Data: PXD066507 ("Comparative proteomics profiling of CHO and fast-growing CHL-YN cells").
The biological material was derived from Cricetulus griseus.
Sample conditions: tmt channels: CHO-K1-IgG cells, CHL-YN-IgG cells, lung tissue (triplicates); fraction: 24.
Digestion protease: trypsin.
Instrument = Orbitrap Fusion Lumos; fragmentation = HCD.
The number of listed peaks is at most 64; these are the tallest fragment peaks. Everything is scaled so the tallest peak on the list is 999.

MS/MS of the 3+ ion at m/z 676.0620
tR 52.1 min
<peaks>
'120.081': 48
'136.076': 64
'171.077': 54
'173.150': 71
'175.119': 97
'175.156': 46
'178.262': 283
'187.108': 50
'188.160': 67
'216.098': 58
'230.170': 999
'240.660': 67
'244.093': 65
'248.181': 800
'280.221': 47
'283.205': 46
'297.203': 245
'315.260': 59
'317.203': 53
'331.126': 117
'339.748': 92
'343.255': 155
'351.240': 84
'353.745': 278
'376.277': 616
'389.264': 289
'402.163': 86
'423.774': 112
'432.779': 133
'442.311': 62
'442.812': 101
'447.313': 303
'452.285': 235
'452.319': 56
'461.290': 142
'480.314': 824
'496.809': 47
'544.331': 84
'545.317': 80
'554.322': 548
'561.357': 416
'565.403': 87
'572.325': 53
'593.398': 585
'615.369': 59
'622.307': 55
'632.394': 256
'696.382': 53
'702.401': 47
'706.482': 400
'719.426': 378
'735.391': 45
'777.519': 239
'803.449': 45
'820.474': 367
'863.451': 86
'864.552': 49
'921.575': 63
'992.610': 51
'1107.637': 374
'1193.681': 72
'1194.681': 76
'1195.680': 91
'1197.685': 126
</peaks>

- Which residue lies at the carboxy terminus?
  K (lysine).

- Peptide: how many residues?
  A total of 16 residues.

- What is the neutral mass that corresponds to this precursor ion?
  From (m/z − 1.00728) × 3 we get 2025.164 Da.

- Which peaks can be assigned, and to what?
  y1: 376.277
y2: 447.313
y3: 561.357
y4: 632.394
y5: 719.426
y6: 820.474
b1: 343.255
b2: 480.314
b2(2+): 240.660
b3: 593.398
b3(2+): 297.203
b4: 706.482
b4(2+): 353.745
b5: 777.519
b5(2+): 389.264
b6: 864.552
b6(2+): 432.779
b7: 921.575
b7(2+): 461.290
b8: 992.610
b8(2+): 496.809
b9: 1107.637
b9(2+): 554.322
y3-NH3: 544.331
y4-NH3: 615.369
y5-NH3: 702.401
y6-NH3: 803.449
b6-H2O(2+): 423.774
b7-H2O(2+): 452.285
b9-H2O(2+): 545.317
a1: 315.260
a2: 452.319
a3: 565.403
internal ASG: 216.098
internal GAD: 244.093
internal SGAD: 331.126
intact tag: 230.170

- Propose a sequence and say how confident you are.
  [+229.1629]-LHILASGADVTSANAK[+229.1629]
Posterior probability: 99%

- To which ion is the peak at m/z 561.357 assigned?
  m/z 561.357, ion y3, the last 3 residues (NAK), charge 1+.

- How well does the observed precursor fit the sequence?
  theoretical_mz=676.0614; error=+0.9 ppm.